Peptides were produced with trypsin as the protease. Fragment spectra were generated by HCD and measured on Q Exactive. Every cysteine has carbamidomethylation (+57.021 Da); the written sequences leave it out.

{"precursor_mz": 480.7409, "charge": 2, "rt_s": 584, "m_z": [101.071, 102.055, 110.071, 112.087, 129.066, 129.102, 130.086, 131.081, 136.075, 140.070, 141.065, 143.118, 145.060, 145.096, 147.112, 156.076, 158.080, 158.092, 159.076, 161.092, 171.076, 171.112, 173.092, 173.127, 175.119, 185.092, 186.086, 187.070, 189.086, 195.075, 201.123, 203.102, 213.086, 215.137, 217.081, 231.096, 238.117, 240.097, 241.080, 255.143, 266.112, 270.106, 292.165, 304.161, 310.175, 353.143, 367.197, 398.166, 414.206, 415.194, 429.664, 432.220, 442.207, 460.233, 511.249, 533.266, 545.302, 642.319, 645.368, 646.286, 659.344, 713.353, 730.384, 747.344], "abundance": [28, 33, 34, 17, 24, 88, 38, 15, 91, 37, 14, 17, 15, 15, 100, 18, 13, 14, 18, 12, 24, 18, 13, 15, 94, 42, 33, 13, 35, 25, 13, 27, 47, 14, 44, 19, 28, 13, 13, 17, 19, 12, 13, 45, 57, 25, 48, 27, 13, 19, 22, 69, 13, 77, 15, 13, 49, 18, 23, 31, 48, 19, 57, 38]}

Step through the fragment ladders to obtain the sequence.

Given a precursor m/z of 480.7409 and a charge of 2+, the neutral mass equals 959.467 Da.

For the y series, read from the C-terminus and start from water plus a proton (19.018):
y1 175.119: +156.101 = R
y2 304.161: +129.042 = E
y3 432.220: +128.059 = Q
y4 545.302: +113.082 = L/I
y5 659.344: +114.042 = N
y6 730.384: +71.040 = A
Spacing between the final y ion and MH+: 230.09 = a mass that would fit E + T, or M + V

Putting the steps together: [gap 230.09]ANLQER. This is not a full sequence. Mass does not tell L from I, so L stands for either.

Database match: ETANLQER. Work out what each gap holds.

230.09 Da is ET, whose residues add up to 230.090.
Calculated mass 959.467 Da; observed 959.467 Da.

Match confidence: near certain
Interpreted peaks:
- 175.12: y1
- 304.16: y2
- 432.22: y3
- 545.30: y4
- 659.34: y5
- 730.38: y6
- 231.10: b2
- 158.09: y1-NH3
- 414.21: y3-H2O
- 415.19: y3-NH3
- 642.32: y5-NH3
- 713.35: y6-NH3
- 213.09: b2-H2O
- 398.17: b4-H2O
- 511.25: b5-H2O
- 102.06: a1
- 203.10: a2
- 101.07: Imm-Q
- 112.09: Imm-R-NH3